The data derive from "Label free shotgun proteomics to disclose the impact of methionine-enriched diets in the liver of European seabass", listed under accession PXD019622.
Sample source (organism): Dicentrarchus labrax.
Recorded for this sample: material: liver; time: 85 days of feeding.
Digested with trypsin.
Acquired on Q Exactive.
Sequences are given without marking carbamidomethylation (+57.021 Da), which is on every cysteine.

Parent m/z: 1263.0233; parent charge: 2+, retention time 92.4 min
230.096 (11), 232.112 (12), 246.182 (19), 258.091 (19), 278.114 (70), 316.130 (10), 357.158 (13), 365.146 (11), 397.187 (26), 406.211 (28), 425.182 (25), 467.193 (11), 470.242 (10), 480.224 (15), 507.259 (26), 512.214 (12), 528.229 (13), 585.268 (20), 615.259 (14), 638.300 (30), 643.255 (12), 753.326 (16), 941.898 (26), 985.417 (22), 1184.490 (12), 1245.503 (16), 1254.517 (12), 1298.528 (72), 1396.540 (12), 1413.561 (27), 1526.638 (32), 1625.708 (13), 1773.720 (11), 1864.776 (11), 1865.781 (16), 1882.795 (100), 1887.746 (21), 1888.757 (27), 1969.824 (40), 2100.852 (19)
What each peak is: y2 +VK at 246.182; y3 +C at 406.211; y4 +T at 507.259; y5 +M at 638.300; y6 +D at 753.326; y9 +CRD at 1184.490; y10 +N at 1298.528; y11 +D at 1413.561; y12 +L at 1526.638; y13 +V at 1625.708; y15 +PC at 1882.795; y15²⁺ at 941.898; y16 +S at 1969.824; y16²⁺ at 985.417; y17 +M at 2100.852; b3 +GGY at 278.114; b4 +F at 425.182; b6 +MS at 643.255; b16 at 1887.746; y11-NH3 at 1396.540; y15-H2O at 1864.776; y15-NH3 at 1865.781; a4 at 397.187; a6 at 615.259; precursor-NH3²⁺ at 1254.517; int. PC-CO at 230.096; int. PC at 258.091; int. MSP at 316.130; int. PCV at 357.158; int. PCVL at 470.242; int. PCVLD at 585.268; b16+i at 1888.757
Proposed peptides:
1) GGYFMSPCVLDNCRDDMTCVK, 99%
Mods: only the fixed ones
Chemical formula: C103H161N29O35S5
Calculated mass: 2524.0313 Da
Explained intensity: 89%
Protein match: Aldehyde dehydrogenase 9 family, member A1a, tandem duplicate 2 (LOC127350611, A0A8P4JYZ5)
Residues: 421-441
Species: Dicentrarchus labrax
Precursor neutral mass: 2524.032 Da
Order not shown by the fragments: G1-Y3, P7-C8, C13-D15, V20-K21